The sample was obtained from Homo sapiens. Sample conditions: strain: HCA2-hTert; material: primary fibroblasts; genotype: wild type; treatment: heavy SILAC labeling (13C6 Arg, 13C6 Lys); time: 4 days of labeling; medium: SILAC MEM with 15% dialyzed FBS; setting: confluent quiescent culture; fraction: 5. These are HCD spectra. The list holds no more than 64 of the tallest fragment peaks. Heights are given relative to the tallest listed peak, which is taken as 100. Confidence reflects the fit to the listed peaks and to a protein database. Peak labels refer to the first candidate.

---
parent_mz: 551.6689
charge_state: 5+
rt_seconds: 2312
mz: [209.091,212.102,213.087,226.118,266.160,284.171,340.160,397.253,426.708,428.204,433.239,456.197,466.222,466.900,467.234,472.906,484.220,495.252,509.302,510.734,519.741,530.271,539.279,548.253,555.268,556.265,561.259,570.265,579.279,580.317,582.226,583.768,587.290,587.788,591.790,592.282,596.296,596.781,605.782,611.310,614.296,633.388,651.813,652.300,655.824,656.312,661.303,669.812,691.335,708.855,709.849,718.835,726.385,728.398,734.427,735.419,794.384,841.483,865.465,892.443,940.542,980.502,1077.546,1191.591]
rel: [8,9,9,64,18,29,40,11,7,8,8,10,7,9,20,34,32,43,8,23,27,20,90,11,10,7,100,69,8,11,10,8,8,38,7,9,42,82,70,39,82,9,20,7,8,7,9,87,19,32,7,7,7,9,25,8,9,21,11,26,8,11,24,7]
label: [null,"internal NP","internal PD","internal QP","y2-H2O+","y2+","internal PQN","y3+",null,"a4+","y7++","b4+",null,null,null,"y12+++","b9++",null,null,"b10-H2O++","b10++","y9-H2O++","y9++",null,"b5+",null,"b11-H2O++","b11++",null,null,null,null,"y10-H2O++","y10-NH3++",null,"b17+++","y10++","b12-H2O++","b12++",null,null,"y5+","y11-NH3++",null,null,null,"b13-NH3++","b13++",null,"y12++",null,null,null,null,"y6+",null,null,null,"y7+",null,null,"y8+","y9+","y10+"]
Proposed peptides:
1) GNFHVSTHSATAQPQNPDMTHVIHK - near certain, 99%
Theoretical neutral mass: 2753.3092 Da; Explained intensity: 72%; Backbone bonds with an ion: 15 of 24; Organism: Homo sapiens; Residues the ladder does not order: G1-H4, S6-S9, P14-Q15, H21-V22, H24-K25